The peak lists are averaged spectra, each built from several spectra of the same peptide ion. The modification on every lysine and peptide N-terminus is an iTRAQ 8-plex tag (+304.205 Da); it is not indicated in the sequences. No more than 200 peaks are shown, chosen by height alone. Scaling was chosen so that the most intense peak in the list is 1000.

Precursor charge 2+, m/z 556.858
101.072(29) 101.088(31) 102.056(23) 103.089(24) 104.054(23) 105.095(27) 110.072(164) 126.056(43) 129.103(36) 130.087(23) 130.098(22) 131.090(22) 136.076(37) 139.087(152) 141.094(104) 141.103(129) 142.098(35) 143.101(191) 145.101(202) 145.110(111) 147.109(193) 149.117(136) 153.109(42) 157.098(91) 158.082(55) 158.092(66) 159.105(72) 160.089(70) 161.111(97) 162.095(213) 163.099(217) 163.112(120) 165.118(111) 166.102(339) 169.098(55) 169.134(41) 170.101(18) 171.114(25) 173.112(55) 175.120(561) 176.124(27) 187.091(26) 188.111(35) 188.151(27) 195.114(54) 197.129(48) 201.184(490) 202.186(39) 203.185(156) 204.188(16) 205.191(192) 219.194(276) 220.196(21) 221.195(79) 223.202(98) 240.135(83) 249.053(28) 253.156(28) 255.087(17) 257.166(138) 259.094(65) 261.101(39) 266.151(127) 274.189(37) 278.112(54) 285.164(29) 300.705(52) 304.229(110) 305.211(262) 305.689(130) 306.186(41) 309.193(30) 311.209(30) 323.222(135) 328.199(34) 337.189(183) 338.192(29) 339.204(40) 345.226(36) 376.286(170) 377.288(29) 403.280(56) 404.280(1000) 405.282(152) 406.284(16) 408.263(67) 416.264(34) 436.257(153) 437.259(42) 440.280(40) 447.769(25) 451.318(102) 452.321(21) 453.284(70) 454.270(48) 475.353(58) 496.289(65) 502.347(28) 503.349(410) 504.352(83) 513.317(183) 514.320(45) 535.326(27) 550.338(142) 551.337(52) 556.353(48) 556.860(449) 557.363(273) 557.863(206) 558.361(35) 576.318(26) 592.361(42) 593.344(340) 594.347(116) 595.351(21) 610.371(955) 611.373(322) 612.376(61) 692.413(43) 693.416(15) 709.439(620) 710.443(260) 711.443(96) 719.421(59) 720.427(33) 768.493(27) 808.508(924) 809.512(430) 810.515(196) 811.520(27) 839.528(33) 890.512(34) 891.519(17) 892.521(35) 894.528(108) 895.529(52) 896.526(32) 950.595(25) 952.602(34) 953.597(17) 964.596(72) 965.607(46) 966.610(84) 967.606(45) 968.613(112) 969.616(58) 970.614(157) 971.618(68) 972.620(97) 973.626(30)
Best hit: VVPPAAVR - 0.99
Modifications: only the fixed ones
Intensity explained: 46%
Bond coverage: 7 of 7
Protein: 2,3,4,5-tetrahydropyridine-2,6-dicarboxylate N-succinyltransferase (dapD, P0A9D8)
Residues: 105-112
Order not fixed by the main ion series: none
Fragment annotation: y1-NH3 (158.09), y1 (175.12), y1 isotope (176.12), internal PAA (240.14), internal PPA (266.15), y2 (274.19), intact tag (305.21), y6++ (305.69), y6++ isotope (306.19), y3-NH3 (328.20), internal PPAA (337.19), internal PPAA isotope (338.19), internal PAAV (339.20), y3 (345.23), a1 (376.29), a1 isotope (377.29), b1 (404.28), b1 isotope (405.28), b1 2nd isotope (406.28), y4 (416.26), internal PPAAV (436.26), internal PPAAV isotope (437.26), a2 (475.35), y5-NH3 (496.29), b2 (503.35), b2 isotope (504.35), y5 (513.32), y5 isotope (514.32), prec++ (556.86), prec++ isotope (557.36), prec++ 2nd isotope (557.86), prec++ 3rd isotope (558.36), y6-NH3 (593.34), y6-NH3 isotope (594.35), y6-NH3 2nd isotope (595.35), y6 (610.37), y6 isotope (611.37), y6 2nd isotope (612.38), y7-NH3 (692.41), y7-NH3 isotope (693.42), y7 (709.44), y7 isotope (710.44), y7 2nd isotope (711.44), b5 (768.49), b6 (839.53)

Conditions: Sample species: Escherichia coli. Fragmentation was carried out by HCD.